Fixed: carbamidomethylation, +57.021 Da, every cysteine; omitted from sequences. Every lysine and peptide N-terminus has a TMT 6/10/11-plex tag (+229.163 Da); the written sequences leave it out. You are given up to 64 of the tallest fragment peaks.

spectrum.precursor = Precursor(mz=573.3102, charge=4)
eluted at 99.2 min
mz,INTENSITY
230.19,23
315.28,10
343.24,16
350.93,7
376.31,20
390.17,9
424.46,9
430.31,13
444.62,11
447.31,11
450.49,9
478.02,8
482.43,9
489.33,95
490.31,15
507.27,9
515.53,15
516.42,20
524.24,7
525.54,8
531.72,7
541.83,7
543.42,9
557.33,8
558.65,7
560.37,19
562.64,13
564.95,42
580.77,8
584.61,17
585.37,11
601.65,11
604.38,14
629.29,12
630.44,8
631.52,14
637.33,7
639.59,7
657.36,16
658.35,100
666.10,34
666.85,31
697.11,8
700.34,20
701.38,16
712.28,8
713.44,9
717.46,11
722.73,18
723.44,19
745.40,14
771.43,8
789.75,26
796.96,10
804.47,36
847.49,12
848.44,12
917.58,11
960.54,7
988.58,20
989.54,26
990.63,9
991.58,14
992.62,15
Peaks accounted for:
376.31	y_1
450.49	y_6^2
584.61	y_8^2
390.17	y_8^3
666.10	y_9^2
722.73	y_10^2
629.29	b_4
700.34	b_5
847.49	b_6
960.54	b_7
562.64	b_8^2
560.37	y_3-NH3
What it could be:
  ATLNAFLYHMGQHSNK, near certain, 99%
Modifications: only the fixed ones | Molecular formula: C97[13C]8H162N26[15N]2O27S | Theoretical neutral mass: 2289.2094 Da | Precursor mass error: +1.0 ppm | Matched intensity: 18% | Bonds covered: 7 of 15 | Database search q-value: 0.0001 | Taxon: Homo sapiens | Order not fixed by the main ion series: A1-N4, H9-M10, G11-N15

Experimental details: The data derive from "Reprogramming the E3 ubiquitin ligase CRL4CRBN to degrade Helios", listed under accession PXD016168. Organism(s): Homo sapiens. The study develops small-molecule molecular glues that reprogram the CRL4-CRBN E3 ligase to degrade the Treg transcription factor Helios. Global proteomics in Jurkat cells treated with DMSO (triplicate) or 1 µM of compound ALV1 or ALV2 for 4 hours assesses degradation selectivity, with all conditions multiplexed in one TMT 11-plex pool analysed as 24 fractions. Sample conditions: run type: fraction series; strain: Jurkat; material: cells; health: T-cell acute lymphoblastic leukemia cell line; time: 4 hours; tmt channels: vehicle (DMSO) x3, ALV1 1 µM, ALV2 1 µM; fraction: 6. The proteins underwent trypsin digestion. Spectra were recorded on Orbitrap Fusion Lumos using CID fragmentation. Fragment tolerance: 0.5 m/z.